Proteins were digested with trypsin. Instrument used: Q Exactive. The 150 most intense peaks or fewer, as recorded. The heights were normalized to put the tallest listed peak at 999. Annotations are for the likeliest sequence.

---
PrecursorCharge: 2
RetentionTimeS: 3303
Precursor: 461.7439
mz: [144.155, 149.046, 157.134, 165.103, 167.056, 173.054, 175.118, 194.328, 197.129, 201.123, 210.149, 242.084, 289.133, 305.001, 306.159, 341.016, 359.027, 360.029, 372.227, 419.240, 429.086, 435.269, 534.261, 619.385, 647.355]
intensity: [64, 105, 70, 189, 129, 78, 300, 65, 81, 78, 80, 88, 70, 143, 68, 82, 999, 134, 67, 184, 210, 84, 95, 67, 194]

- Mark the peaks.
  y1 +R at 175.118, y2 +M at 306.159, y3 +I at 419.240, y4 +D at 534.261, y5 +L at 647.355, y2-17 at 289.133

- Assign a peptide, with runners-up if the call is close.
  FQLDIMR
Confidence: 99%